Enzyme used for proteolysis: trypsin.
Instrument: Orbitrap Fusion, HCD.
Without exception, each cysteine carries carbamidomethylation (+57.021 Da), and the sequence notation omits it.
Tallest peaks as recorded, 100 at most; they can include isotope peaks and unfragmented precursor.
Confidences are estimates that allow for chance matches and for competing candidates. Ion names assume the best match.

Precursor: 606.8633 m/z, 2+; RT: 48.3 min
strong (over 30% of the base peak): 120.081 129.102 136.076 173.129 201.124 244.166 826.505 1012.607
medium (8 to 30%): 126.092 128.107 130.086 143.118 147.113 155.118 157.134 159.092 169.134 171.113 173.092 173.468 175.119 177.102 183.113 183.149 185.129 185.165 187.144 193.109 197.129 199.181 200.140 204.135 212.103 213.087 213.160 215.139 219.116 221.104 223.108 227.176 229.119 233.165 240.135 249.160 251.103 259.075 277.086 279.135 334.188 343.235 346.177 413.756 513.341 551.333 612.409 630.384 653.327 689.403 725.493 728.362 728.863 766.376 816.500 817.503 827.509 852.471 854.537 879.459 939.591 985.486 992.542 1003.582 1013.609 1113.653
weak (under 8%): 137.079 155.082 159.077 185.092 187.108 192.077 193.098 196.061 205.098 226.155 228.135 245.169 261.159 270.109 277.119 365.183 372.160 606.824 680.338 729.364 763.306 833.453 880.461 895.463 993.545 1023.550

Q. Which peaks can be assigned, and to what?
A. [(147.113, "y1 +K"), (244.166, "y2 +P"), (343.235, "y3 +V"), (513.341, "y5 +GL"), (612.409, "y6 +V"), (725.493, "y7 +I"), (854.537, "y8 +E"), (1012.607, "y10 +GT"), (1113.653, "y11 +T"), (201.124, "b2 +VT"), (129.102, "y1-H2O"), (130.086, "y1-NH3"), (226.155, "y2-H2O"), (183.113, "b2-H2O"), (240.135, "b3-H2O"), (173.129, "a2"), (245.169, "y2 isotope"), (1013.609, "y10 isotope")]

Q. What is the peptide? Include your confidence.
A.
1. VTGTEIVGLVPK (secure)